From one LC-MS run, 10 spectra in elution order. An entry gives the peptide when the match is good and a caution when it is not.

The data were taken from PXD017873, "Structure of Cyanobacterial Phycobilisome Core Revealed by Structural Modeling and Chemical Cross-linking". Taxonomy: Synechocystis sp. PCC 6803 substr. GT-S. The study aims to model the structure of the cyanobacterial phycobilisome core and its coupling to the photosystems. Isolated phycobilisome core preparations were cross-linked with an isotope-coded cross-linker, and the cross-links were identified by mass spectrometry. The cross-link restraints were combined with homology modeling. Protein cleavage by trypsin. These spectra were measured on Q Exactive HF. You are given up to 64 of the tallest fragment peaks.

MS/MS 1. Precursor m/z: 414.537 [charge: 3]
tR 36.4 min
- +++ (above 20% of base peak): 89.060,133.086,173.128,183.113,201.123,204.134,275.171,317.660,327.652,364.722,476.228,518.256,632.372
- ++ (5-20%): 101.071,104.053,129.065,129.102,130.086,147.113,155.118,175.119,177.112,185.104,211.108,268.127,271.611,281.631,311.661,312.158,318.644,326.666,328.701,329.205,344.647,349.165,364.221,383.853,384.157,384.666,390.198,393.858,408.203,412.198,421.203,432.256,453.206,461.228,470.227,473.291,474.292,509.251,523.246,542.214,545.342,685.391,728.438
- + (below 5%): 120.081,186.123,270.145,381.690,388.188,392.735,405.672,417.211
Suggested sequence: unknown
Observed mass: 1240.589 Da

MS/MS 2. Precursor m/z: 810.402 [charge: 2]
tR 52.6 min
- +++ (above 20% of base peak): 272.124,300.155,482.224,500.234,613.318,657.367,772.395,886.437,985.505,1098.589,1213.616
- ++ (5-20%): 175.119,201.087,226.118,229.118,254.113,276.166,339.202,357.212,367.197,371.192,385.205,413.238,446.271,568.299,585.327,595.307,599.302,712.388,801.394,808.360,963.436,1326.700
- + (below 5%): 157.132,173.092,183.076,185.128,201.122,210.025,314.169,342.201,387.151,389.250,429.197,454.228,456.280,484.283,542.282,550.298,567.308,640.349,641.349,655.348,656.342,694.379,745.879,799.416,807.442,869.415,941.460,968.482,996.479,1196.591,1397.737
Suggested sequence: EAALDIVNDPNGITR with a sodium ion in place of a proton (+21.982 Da); the site is not settled
How sure: very likely
Species: Synechocystis sp.
Observed mass: 1618.789 Da
Labelled peaks:
ion	m/z
internal-AL-CO	157.132
y1	175.119
internal-AL	185.128
internal-LD-CO	201.122
internal-LD	229.118
y2	276.166
internal-ALD	300.155
internal-LDI	342.201
internal-AALD	371.192
y3	389.250
internal-ALDI	413.238
y4	446.271
y6	657.367
y7	772.395
precursor-H2O²⁺	801.394
y8-NH3	869.415
y8	886.437
b9	963.436
y9-NH3	968.482
y9	985.505
y10	1098.589
y11-NH3	1196.591
y11	1213.616
y12	1326.700
y13	1397.737

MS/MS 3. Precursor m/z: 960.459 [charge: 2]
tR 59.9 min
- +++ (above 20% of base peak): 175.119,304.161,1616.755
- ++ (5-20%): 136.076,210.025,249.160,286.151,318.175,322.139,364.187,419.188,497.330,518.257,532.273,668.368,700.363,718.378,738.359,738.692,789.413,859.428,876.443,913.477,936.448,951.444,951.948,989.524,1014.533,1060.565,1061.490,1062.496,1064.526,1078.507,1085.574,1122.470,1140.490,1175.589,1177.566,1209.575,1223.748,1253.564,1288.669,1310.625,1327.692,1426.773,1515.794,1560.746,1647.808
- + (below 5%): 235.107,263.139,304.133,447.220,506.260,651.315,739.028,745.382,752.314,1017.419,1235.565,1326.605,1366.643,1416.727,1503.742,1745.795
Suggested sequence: YASYALIAADNNVLDER plus a sodium ion in place of a proton (+21.982 Da), site not determined
How sure: very likely
Species: Synechocystis sp.
Observed mass: 1918.903 Da
Labelled peaks:
ion	m/z
Y immonium	136.076
y1	175.119
b2	235.107
y2-H2O	286.151
b3-H2O	304.133
y2	304.161
b3	322.139
y3	419.188
y4	532.273
b6-H2O	651.315
y6	745.382
y7	859.428
precursor-H2O²⁺	951.444
precursor-NH3²⁺	951.948
b10	1061.490
b10 13C	1062.496
b15	1616.755
b16	1745.795

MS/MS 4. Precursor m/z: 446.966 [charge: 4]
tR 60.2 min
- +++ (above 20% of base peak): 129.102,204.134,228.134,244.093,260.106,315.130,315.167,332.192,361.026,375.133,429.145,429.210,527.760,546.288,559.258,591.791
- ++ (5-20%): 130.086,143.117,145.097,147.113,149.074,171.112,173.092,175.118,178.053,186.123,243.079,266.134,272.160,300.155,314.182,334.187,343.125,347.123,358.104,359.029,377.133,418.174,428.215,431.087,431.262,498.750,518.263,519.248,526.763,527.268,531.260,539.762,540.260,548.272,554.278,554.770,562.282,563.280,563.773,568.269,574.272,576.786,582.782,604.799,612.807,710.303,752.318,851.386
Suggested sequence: MQDAITAVINSADVQGK with an aluminium ion in place of three protons (+23.958 Da) (unlocalised)
How sure: very likely
Species: Synechocystis sp.
Observed mass: 1783.835 Da
Labelled peaks:
ion	m/z
y1-H2O	129.102
y1-NH3	130.086
internal-AV-CO	143.117
internal-TA-CO	145.097
y1	147.113
internal-AV	171.112
internal-TA	173.092
y2-H2O	186.123
y2	204.134
internal-IN	228.134
b2-NH3	243.079
internal-QD	244.093
b2	260.106
internal-TAV	272.160
internal-DAI	300.155
y3-H2O	314.182
internal-QDA	315.130
y3-NH3	315.167
y3	332.192
b3-NH3	358.104
b3	375.133
internal-QDAI	428.215
b4-NH3	429.145
y4	431.262
y10-NH3²⁺	519.248
y10²⁺	527.760
a5	531.260
y11-H2O²⁺	554.278
y11-NH3²⁺	554.770
b5	559.258
y11²⁺	563.280
y12-H2O²⁺	604.799
y7-H2O	710.303

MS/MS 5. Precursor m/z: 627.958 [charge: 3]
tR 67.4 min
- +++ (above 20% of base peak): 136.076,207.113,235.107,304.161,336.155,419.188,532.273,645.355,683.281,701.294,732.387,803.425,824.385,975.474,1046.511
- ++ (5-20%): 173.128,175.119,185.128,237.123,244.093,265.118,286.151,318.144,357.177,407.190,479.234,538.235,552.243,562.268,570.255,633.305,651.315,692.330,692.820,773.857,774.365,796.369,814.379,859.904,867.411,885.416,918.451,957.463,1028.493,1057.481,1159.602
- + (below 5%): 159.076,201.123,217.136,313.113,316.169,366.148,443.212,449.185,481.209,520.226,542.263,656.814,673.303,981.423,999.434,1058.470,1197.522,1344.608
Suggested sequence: YATYAMLAGDASILDER with a sodium ion in place of a proton (+21.982 Da); the site is not settled
How sure: very likely
Species: Synechocystis sp.
Observed mass: 1880.852 Da
Labelled peaks:
ion	m/z
Y immonium	136.076
internal-AS	159.076
internal-SI-CO	173.128
y1	175.119
internal-LA	185.128
internal-SI	201.123
a2	207.113
b2	235.107
internal-TY-CO	237.123
internal-TY	265.118
y2-H2O	286.151
y2	304.161
internal-AML	316.169
b3-H2O	318.144
b3	336.155
internal-YAM	366.148
internal-ATYA	407.190
y3	419.188
internal-YAML	479.234
b4-H2O	481.209
y4	532.273
a5	542.263
b5-H2O	552.243
b5	570.255
y5	645.355
y12²⁺	656.814
a6	673.303
b6-H2O	683.281
y13²⁺	692.330
b6	701.294
y6	732.387
y14²⁺	773.857
y14²⁺ 13C	774.365
b7-H2O	796.369
y7	803.425
b7	814.379
y15²⁺	824.385
y16²⁺	859.904
b8-H2O	867.411
b8	885.416

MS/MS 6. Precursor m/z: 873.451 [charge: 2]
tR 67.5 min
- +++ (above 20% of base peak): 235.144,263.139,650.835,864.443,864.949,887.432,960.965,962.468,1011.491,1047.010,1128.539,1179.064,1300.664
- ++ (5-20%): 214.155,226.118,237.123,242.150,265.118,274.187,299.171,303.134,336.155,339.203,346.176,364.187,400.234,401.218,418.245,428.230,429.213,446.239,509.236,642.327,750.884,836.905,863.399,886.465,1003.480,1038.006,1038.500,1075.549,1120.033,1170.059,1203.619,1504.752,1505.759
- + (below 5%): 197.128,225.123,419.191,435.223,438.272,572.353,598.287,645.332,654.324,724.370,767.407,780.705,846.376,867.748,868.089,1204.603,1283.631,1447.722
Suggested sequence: QLGFPQIVW[Dioxidation]QNEVR
How sure: very likely
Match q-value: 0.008
Species: Synechocystis sp.
Observed mass: 1744.887 Da
Labelled peaks:
ion	m/z
a2	214.155
b2-NH3	225.123
internal-PQ	226.118
b2	242.150
y2	274.187
b3	299.171
internal-PQI	339.203
a4	418.245
b4-H2O	428.230
b4-NH3	429.213
internal-PQIV	438.272
b4	446.239
y10-NH3²⁺	642.327
y5	645.332
y10²⁺	650.835
b6-NH3	654.324
y11²⁺	724.370
b7-NH3	767.407
y6-NH3	846.376
y6	863.399
precursor-H2O²⁺	864.443
precursor-H2O²⁺ 13C	864.949
y7	962.468
y8	1075.549
y9	1203.619
y10-NH3	1283.631
y10	1300.664
y11	1447.722
y12	1504.752
y12 13C	1505.759

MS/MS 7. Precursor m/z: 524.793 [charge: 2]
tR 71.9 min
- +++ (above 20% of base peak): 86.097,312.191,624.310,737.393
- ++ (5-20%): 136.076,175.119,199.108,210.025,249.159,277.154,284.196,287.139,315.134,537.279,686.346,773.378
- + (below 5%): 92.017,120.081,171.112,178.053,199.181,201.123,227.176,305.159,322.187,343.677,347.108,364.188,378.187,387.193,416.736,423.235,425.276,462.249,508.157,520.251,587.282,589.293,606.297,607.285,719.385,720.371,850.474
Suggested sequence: [Formyl]-GLLLSNTFR
How sure: very likely
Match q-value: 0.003
Species: Synechocystis sp.
Observed mass: 1047.571 Da
Labelled peaks:
ion	m/z
L/I immonium	86.097
F immonium	120.081
a2	171.112
y1	175.119
b2	199.108
internal-LL-CO	199.181
internal-LS	201.123
internal-LL	227.176
a3	284.196
y2-NH3	305.159
b3	312.191
y2	322.187
y7-H2O²⁺	416.736
y3	423.235
b4	425.276
y4-NH3	520.251
y4	537.279
y5-H2O	606.297
y5-NH3	607.285
y5	624.310
y6-H2O	719.385
y6-NH3	720.371
y6	737.393
y7	850.474

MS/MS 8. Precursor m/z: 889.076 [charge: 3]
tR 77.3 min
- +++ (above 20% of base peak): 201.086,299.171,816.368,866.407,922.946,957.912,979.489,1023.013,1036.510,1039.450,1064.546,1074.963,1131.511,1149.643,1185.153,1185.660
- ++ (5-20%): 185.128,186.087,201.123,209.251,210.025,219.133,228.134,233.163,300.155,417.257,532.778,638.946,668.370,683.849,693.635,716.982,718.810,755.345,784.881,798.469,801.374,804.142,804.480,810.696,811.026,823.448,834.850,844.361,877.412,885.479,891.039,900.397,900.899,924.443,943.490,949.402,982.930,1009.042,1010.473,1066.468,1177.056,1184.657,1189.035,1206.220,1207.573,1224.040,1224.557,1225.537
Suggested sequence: ANHGLS[Formyl]GDARDEANSYLDYAINALS
How sure: long shot
Observed mass: 2664.206 Da
Labelled peaks:
ion	m/z
b2	186.087
y2-H2O	201.123
y2	219.133
internal-AIN	299.171
b14²⁺	718.810
b16-H2O²⁺	834.850
b17²⁺	900.397
b17²⁺ 13C	900.899
b18-NH3²⁺	949.402
b18²⁺	957.912
b19²⁺	1039.450
b20²⁺	1074.963
b21²⁺	1131.511
b23²⁺	1224.040

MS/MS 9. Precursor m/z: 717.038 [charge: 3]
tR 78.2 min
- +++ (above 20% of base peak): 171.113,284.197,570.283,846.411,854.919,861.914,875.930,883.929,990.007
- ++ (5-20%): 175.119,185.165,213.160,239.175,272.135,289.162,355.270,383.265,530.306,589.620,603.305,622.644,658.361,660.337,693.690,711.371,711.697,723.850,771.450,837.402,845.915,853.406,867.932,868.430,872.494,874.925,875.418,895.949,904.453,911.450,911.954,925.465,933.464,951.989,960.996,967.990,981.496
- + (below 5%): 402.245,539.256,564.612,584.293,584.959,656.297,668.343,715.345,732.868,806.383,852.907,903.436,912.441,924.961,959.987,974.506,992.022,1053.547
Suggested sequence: AVIVPFEQLNQTLQQINR, carrying a calcium ion in place of two protons (+37.947 Da) at an undetermined site
How sure: very likely
Species: Synechocystis sp.
Observed mass: 2148.092 Da
Labelled peaks:
ion	m/z
b2	171.113
y1	175.119
internal-VI-CO	185.165
internal-VI	213.160
y2-NH3	272.135
b3	284.197
y2	289.162
a4	355.270
b4	383.265
y3	402.245
y4	530.306
y15³⁺	622.644
y5	658.361
y16³⁺	660.337
precursor-NH3³⁺	711.371
y6	771.450
y7	872.494
y14-H2O²⁺	874.925
y14-NH3²⁺	875.418
y14²⁺	883.929
y15²⁺	933.464
y16-NH3²⁺	981.496
y16²⁺	990.007

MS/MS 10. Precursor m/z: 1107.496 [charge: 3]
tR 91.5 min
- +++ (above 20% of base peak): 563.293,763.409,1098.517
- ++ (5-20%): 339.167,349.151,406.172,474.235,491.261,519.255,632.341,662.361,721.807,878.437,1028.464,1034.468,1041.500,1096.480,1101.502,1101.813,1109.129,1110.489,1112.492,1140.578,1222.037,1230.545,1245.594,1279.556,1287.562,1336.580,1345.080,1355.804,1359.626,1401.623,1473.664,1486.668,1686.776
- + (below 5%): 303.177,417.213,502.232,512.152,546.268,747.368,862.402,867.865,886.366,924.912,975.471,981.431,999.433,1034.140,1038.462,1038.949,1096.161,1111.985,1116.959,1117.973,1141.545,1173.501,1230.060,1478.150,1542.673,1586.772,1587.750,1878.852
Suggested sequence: GYQGLIDDLLNSDEYLNNFGYDTVPYQR + a potassium ion in place of a proton (+37.956 Da) (site open)
How sure: very likely
Species: Synechocystis sp.
Observed mass: 3319.466 Da
Labelled peaks:
ion	m/z
y2	303.177
b3	349.151
b4	406.172
a5	491.261
b5-NH3	502.232
b5	519.255
y4-NH3	546.268
y4	563.293
b6	632.341
y5	662.361
b7	747.368
y6	763.409
b8	862.402
y7	878.437
b9	975.471
y26³⁺	1034.140
y26³⁺ 13C	1034.468
y8	1041.500
y9	1098.517
precursor-H2O³⁺	1101.502
precursor-NH3³⁺	1101.813
y18²⁺	1116.959
y19²⁺	1173.501
y20²⁺	1230.060
y10	1245.594
y21²⁺	1287.562
y22-NH3²⁺	1336.580
y22²⁺	1345.080
y11	1359.626
y23²⁺	1401.623
y12	1473.664
y25-NH3²⁺	1478.150
y25²⁺	1486.668
y13	1586.772
y15	1878.852